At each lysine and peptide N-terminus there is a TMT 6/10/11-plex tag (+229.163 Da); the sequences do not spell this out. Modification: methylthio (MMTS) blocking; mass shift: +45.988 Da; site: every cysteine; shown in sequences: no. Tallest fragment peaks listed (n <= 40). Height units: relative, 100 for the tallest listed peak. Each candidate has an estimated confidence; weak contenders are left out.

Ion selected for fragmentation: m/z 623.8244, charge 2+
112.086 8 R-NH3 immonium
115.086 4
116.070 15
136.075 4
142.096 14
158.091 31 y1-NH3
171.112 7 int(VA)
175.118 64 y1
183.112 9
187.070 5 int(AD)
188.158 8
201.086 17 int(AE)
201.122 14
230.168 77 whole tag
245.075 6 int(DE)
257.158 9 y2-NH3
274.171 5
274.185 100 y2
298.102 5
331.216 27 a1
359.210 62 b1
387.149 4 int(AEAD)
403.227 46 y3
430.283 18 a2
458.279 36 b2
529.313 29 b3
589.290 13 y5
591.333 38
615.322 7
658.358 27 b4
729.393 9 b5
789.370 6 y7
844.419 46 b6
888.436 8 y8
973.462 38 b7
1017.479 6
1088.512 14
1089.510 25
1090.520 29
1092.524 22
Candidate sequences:
1. EVAEADEVR (0.99)
Calculated mass: 1245.6404 Da
Share of listed intensity explained: 76%
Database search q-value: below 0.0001
Residues whose order the peaks leave open: none

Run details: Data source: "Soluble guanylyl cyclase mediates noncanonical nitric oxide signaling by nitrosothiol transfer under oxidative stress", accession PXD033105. The study covers Mus musculus and Rattus norvegicus. Digestion of the proteins employed trypsin. Acquisition was done on Q Exactive HF.